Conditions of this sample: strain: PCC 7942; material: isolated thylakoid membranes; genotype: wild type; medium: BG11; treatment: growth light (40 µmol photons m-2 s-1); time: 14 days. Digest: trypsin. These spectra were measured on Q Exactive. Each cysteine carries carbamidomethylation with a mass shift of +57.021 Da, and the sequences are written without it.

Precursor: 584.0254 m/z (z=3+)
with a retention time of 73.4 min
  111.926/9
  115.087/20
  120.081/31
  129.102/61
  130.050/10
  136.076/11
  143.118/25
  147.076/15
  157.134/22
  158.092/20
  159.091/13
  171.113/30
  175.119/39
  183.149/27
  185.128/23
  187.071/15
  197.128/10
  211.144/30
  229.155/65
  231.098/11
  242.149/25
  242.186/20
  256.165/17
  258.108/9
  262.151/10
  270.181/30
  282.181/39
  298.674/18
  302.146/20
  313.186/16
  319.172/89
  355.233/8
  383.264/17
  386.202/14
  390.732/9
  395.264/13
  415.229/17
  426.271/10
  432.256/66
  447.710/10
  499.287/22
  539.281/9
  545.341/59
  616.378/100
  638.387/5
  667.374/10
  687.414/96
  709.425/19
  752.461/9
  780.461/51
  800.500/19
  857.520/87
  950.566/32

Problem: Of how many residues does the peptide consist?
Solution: Residue count: 18.

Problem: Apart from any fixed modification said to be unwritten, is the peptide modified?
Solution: No, there is none to report.

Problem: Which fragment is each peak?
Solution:
175.119	y1 +R
262.151	y2 +S
319.172	y3 +G
432.256	y4 +L
545.341	y5 +L
616.378	y6 +A
687.414	y7 +A
800.500	y8 +L
857.520	y9 +G
242.186	b2 +LK
499.287	b5 +DAA
298.674	b6^2 +P
709.425	b7 +L
780.461	b8 +A
390.732	b8^2
950.566	b10 +IG
158.092	y1-NH3
302.146	y3-NH3
415.229	y4-NH3
752.461	a8
143.118	internal IG-CO
157.134	internal LA-CO
171.113	internal IG
183.149	internal PL-CO
185.128	internal LA
187.071	internal DA
211.144	internal PL
242.149	internal AIG
256.165	internal LAA
258.108	internal DAA
282.181	internal APL
313.186	internal GLAA
355.233	internal LAIG
386.202	internal KDAA
395.264	internal PLAI

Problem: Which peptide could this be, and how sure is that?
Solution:
1) LKDAAPLAIGLAALLGSR: 0.99